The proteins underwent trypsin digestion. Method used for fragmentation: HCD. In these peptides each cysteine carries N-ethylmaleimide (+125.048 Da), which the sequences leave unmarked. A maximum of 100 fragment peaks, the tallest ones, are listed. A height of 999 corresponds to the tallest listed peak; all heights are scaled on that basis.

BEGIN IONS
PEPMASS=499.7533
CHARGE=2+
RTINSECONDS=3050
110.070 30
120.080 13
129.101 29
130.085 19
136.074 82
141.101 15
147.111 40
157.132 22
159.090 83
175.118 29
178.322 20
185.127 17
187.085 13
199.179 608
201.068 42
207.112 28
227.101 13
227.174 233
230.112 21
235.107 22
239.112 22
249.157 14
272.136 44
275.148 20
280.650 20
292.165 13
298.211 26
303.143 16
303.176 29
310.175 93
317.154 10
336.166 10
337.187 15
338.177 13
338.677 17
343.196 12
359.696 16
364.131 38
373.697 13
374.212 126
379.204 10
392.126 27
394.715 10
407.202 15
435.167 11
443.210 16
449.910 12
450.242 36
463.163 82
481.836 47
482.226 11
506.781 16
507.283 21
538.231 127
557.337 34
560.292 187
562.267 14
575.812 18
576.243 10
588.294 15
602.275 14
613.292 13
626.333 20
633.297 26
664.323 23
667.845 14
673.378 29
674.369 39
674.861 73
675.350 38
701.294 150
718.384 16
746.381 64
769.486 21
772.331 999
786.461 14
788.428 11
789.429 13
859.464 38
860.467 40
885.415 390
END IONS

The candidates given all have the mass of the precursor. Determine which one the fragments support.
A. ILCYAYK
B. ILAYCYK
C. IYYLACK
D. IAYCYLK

Which one? B, ILAYCYK. Matching the b and y ions to the spectrum gives 6 for A, 9 for B, 3 for C and 5 for D.

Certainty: secure, 99%
Ions assigned: y1-H2O = 129.10, y1-NH3 = 130.09, immonium Y = 136.07, y1 = 147.11, int. LA-CO = 157.13, int. LA = 185.13, a2 = 199.18, int. AY-CO = 207.11, b2 = 227.17, int. AY = 235.11, y2-H2O = 292.17, b3 = 298.21, y2 = 310.18, int. YC-CO = 364.13, int. YC = 392.13, y6^2+ = 443.21, int. AYC = 463.16, y3 = 538.23, int. LAYC = 576.24, y4 = 701.29, y5 = 772.33, y6 = 885.42